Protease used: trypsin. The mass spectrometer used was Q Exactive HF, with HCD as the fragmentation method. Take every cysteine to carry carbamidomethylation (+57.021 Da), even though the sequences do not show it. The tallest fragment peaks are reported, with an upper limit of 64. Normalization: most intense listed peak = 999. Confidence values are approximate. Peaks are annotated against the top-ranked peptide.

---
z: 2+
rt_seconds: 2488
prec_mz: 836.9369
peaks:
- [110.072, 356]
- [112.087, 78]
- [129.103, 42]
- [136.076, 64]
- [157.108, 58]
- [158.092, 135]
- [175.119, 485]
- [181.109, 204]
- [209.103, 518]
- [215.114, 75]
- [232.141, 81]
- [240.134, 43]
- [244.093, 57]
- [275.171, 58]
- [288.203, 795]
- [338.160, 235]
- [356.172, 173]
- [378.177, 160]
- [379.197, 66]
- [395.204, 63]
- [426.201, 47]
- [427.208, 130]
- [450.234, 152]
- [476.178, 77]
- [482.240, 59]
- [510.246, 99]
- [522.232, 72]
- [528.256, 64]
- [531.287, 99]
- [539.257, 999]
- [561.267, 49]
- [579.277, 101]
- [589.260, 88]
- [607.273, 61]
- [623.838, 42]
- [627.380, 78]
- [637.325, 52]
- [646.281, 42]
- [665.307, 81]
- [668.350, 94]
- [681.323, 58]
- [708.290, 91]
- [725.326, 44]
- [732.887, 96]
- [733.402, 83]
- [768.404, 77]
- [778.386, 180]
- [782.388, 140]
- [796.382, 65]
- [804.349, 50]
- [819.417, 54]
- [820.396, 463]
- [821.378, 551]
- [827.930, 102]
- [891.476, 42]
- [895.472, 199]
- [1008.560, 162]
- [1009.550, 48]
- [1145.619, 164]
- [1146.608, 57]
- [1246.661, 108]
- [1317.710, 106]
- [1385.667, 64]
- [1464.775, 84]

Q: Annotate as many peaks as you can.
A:
m/z 175.119: y1 +R
m/z 288.203: y2 +L
m/z 531.287: y5 +GAD
m/z 668.350: y6 +H
m/z 782.388: y7 +N
m/z 895.472: y8 +L
m/z 1008.560: y9 +L
m/z 1145.619: y10 +H
m/z 1246.661: y11 +T
m/z 623.838: y11++
m/z 1317.710: y12 +A
m/z 1464.775: y13 +F
m/z 732.887: y13++
m/z 768.404: y14++ +A
m/z 209.103: b2 +HA
m/z 356.172: b3 +F
m/z 427.208: b4 +A
m/z 528.256: b5 +T
m/z 665.307: b6 +H
m/z 778.386: b7 +L
m/z 891.476: b8 +L
m/z 1385.667: b13
m/z 157.108: y1-H2O
m/z 158.092: y1-NH3
m/z 338.160: b3-H2O
m/z 510.246: b5-H2O
m/z 181.109: a2
m/z 827.930: precursor-H2O++
m/z 244.093: int(GAD)
m/z 110.072: H immonium
m/z 112.087: R-NH3 immonium

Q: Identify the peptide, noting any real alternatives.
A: HAFATHLLNHGADLR
How sure: near certain, 99%

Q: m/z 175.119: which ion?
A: It is y1 at m/z 175.119: the last residue (R), charge 1+.

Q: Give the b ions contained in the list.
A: b2, b3, b4, b5, b6, b7, b8 and b13.

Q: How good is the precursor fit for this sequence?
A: The m/z should be 836.9370 in theory, so the error is -0.1 ppm.

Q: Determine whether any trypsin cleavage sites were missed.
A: None.